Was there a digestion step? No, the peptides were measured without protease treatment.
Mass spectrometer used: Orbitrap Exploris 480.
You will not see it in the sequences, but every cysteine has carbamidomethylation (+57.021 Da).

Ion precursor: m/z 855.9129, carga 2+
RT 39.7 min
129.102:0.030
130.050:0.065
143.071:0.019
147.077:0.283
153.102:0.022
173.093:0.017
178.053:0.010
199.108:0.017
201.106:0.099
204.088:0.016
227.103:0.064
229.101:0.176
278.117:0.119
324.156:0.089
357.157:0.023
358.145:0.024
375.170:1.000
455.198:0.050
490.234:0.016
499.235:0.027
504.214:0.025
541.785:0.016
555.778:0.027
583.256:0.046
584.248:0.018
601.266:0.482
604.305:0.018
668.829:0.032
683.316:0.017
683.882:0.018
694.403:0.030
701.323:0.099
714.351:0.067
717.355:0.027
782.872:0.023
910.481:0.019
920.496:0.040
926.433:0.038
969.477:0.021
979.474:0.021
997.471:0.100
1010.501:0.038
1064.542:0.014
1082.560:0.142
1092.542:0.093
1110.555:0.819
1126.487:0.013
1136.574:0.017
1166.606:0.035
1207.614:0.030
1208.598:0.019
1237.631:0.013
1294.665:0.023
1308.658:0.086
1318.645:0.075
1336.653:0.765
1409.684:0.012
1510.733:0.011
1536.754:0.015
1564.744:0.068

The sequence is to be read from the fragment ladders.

The neutral mass of the precursor (m/z 855.9129, 2+) is 1709.811 Da.

For the y series, read from the C-terminus and start from water plus a proton (19.018):
y1 147.077: +128.059 = Q
y2 278.117: +131.040 = M
y3 375.170: +97.053 = P
y4 504.214: +129.044 = E
y5 601.266: +97.052 = P
y6 714.351: +113.085 = L/I
y? 1010.501: +296.150 = an open gap
y? 1166.606: +156.105 = R
y? 1237.631: +71.025 = A
y? 1294.665: +57.034 = G
y? 1409.684: +115.019 = D
y? 1510.733: +101.049 = T
Going from the last y ion to the whole peptide (MH+): 200.09 = a gap consistent with A + E

b ladder from the N-terminus, baseline proton = 1.007:
b? 701.323: +700.316 = an open gap
b? 926.433: +225.110 = a gap consistent with P + Q
b? 997.471: +71.038 = A
b? 1110.555: +113.084 = L/I
b? 1207.614: +97.059 = P
b? 1336.653: +129.039 = E
b? 1564.744: +228.091 = a gap consistent with M + P, or N + N
Delta mass, final b ion to full peptide (MH+ minus water): 128.06 = Q

The steps fix [200.09]TDGAR[225.110]ALPEPMQ, where a mass stands for residues that they leave open. Each L may be isoleucine.

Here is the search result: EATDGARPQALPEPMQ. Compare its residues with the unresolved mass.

- EA: calculated 200.080, observed 200.09
- PQ: calculated 225.111, observed 225.110
Its calculated mass is 1709.804 Da, and the precursor gives 1709.811.

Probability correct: 99%
Matched peaks: y1-NH3 (130.050), y1 (147.077), a2 (173.093), PE-CO internal (199.108), PM-CO internal (201.106), PE internal (227.103), PM internal (229.101), y2 (278.117), PEP internal (324.156), y3-H2O (357.157), y3-NH3 (358.145), y3 (375.170), PEPM internal (455.198), b10-H2O^2+ (490.234), b10^2+ (499.235), y4 (504.214), b11^2+ (555.778), y5-H2O (583.256), y5 (601.266), b12^2+ (604.305), b13^2+ (668.829), b7-H2O (683.316), b7 (701.323), y6 (714.351), b14^2+ (717.355), b15^2+ (782.872), b9 (926.433), a10 (969.477), b10 (997.471), y9 (1010.501), a11 (1082.560), b11-H2O (1092.542), b11 (1110.555), y10 (1166.606), b12 (1207.614), y11 (1237.631), y12 (1294.665), a13 (1308.658), b13-H2O (1318.645), b13 (1336.653), y13 (1409.684), y14 (1510.733), a15 (1536.754), b15 (1564.744)